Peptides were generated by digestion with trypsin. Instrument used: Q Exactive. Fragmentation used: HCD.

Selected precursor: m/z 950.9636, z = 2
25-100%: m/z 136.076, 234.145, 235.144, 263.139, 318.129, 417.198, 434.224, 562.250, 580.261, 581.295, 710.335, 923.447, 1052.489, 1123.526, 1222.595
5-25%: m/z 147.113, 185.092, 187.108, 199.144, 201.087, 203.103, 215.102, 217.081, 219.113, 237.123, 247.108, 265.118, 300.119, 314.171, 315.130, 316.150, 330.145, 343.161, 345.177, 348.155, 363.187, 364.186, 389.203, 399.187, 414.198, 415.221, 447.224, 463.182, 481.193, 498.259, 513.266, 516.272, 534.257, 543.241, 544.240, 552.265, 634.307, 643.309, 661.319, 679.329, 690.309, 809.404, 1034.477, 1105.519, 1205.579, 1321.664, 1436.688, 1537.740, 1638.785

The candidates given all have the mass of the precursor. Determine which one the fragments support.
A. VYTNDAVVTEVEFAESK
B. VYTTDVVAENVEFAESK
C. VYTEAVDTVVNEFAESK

It is B, VYTTDVVAENVEFAESK. Ion matches (b and y): 11 for A, 19 for B and 11 for C.

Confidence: secure, 99%
Identified fragments:
m/z 147.113: y1
m/z 234.145: y2
m/z 363.187: y3
m/z 434.224: y4
m/z 581.295: y5
m/z 710.335: y6
m/z 809.404: y7
m/z 923.447: y8
m/z 1052.489: y9
m/z 1123.526: y10
m/z 1222.595: y11
m/z 1321.664: y12
m/z 1436.688: y13
m/z 1537.740: y14
m/z 1638.785: y15
m/z 263.139: b2
m/z 364.186: b3
m/z 580.261: b5
m/z 679.329: b6
m/z 345.177: y3-H2O
m/z 417.198: y4-NH3
m/z 1034.477: y9-H2O
m/z 1105.519: y10-H2O
m/z 1205.579: y11-NH3
m/z 447.224: b4-H2O
m/z 562.250: b5-H2O
m/z 661.319: b6-H2O
m/z 235.144: a2
m/z 552.265: a5
m/z 185.092: int(TT-H2O)
m/z 187.108: int(DV-CO)
m/z 199.144: int(VV)
m/z 201.087: int(AE)
m/z 203.103: int(TT)
m/z 215.102: int(DV)
m/z 217.081: int(TD)
m/z 219.113: int(FA)
m/z 237.123: int(YT-CO)
m/z 247.108: int(YT-H2O)
m/z 265.118: int(YT)
m/z 300.119: int(TTD-H2O)
m/z 314.171: int(DVV)
m/z 315.130: int(AEN)
m/z 316.150: int(TDV)
m/z 318.129: int(TTD)
m/z 330.145: int(EFA-H2O)
m/z 343.161: int(ENV)
m/z 348.155: int(EFA)
m/z 414.198: int(VAEN)
m/z 415.221: int(TDVV)
m/z 481.193: int(YTTD)
m/z 136.076: imm(Y)